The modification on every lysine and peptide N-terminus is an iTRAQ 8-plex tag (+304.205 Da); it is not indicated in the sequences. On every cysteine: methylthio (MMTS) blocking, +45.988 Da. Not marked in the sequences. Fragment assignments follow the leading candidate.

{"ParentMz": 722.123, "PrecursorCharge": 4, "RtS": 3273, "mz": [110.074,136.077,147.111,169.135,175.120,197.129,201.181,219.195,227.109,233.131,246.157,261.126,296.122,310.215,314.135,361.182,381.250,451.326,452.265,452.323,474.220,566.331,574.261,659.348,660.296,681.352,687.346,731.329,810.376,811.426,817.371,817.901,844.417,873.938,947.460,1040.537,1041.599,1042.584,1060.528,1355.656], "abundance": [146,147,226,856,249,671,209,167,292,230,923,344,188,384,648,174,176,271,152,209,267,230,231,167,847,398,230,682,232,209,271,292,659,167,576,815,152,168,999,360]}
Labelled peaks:
110.07	imm. H
136.08	imm. Y
169.14	int. VP-CO
175.12	y1
197.13	int. VP
233.13	int. PY-CO
246.16	y2
261.13	int. PY
296.12	int. PES-H2O
310.22	int. LVP
314.14	int. PES
361.18	y3
381.25	int. PVIA
566.33	b2
660.30	y6
681.35	b3
687.35	b9++
731.33	y7
844.42	y8
873.94	b12++
947.46	b5
1040.54	y10
1060.53	b6
1355.66	b9-H2O
Peptide call: FNDEHIPESPYLVPVIAPSDDAR (confident, 99%)
PTMs: only the fixed ones
Molecular formula: C123[13C]7H197N32[15N]O41
Calculated monoisotopic mass: 2884.4550 Da
Explained intensity: 76%
Cleavages seen: 13 of 22
Protein match: Filamin-B (FLNB, O75369)
Residues: 2266-2288

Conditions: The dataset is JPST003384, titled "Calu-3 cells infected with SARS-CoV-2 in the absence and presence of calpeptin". Source species: Homo sapiens. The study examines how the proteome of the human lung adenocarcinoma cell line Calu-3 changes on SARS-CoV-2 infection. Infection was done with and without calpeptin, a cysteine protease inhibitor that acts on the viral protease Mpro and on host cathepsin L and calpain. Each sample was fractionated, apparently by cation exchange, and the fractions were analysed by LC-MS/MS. Experimental condition: strain: Calu-3; material: cells. Cleaved with trypsin. The peptides were measured on TripleTOF 5600.